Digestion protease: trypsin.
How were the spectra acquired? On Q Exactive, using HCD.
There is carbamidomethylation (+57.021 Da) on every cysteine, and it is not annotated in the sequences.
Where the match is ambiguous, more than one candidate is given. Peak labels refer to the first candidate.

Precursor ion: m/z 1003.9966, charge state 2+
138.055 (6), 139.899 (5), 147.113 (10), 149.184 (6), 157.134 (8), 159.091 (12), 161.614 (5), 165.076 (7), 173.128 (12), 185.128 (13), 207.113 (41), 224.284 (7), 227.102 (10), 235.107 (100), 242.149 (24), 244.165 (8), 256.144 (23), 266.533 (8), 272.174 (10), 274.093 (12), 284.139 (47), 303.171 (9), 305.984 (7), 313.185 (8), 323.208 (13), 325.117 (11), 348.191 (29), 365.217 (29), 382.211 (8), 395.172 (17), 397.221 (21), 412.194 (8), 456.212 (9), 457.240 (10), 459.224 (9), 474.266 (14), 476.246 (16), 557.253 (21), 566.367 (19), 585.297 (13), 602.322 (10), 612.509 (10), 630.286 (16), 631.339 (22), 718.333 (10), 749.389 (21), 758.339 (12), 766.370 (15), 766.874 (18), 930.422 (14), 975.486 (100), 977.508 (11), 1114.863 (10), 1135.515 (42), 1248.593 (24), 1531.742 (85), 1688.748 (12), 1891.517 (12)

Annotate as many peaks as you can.
y1+ = 147.11 | y4+ = 474.27 | y5+ = 602.32 | y6+ = 749.39 | y8+ = 975.49 | y9+ = 1135.52 | y10+ = 1248.59 | y12+ = 1531.74 | y12++ = 766.37 | b2+ = 235.11 | b3+ = 348.19 | b4+ = 476.25 | y4-NH3+ = 457.24 | y5-NH3+ = 585.30 | b4-NH3+ = 459.22 | a2+ = 207.11 | internal AL-CO = 157.13 | internal AL = 185.13 | internal PE = 227.10 | internal LQ = 242.15 | internal PW-CO = 256.14 | internal PW = 284.14 | internal ALQ = 313.19 | internal PWL = 397.22 | internal QPW = 412.19 | internal PWLC = 557.25 | internal PEFQQ = 630.29 | internal PEFQQQ = 758.34 | immonium W = 159.09 | y12++ isotope = 766.87

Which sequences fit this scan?
YALQPWLCPEFQQQAK
Confidence in the match: 0.99

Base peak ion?
The ion b2+ gives the peak at m/z 235.107; it corresponds to the first 2 residues (YA), charge 1+.

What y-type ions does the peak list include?
y1, y4, y5, y6, y8, y9, y10 and y12.

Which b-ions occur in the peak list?
b2, b3 and b4.